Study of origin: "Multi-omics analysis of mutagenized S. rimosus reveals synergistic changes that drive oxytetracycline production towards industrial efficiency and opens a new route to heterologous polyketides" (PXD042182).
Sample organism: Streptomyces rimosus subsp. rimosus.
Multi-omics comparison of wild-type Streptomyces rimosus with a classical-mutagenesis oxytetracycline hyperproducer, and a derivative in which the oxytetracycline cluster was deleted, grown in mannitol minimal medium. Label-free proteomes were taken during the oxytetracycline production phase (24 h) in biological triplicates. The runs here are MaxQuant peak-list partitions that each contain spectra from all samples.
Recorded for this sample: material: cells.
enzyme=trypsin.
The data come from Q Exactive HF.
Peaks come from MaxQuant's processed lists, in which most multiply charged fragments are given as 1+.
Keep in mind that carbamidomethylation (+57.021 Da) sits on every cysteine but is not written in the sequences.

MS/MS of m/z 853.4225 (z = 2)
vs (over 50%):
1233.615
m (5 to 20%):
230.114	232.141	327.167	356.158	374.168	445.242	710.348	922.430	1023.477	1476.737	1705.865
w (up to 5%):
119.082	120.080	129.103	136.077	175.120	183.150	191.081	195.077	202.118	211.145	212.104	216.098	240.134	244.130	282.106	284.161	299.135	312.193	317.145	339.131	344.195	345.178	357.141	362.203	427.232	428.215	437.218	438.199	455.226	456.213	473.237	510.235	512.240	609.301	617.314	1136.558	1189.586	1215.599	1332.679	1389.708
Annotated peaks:
m/z 175.120: y1
m/z 232.141: y2
m/z 510.235: y4
m/z 609.301: y5
m/z 710.348: y6
m/z 922.430: y8
m/z 1023.477: y9
m/z 512.240: y9++
m/z 1136.558: y10
m/z 1233.615: y11
m/z 617.314: y11++
m/z 1332.679: y12
m/z 1389.708: y13
m/z 1476.737: y14
m/z 230.114: b2
m/z 317.145: b3
m/z 374.168: b4
m/z 473.237: b5
m/z 1215.599: y11-H2O
m/z 212.104: b2-H2O
m/z 299.135: b3-H2O
m/z 356.158: b4-H2O
m/z 357.141: b4-NH3
m/z 455.226: b5-H2O
m/z 456.213: b5-NH3
m/z 202.118: a2
m/z 445.242: a5
m/z 183.150: internal PI-CO
m/z 211.145: internal PI
m/z 216.098: internal QS
m/z 244.130: internal SGV
m/z 312.193: internal PIT
m/z 136.077: immonium Y
Proposed peptide: TQSGVPITPDTVYDGR
Conf.: 0.99
Calculated mass: 1704.8319 Da
Explained intensity: 83%
Bond coverage: 12 of 15
Source protein: Penicillin-binding protein 1A (ponA2, A0ABY3YZ36)
Position in protein: 410-425
Species: Streptomyces rimosus
Measured neutral mass: 1704.830 Da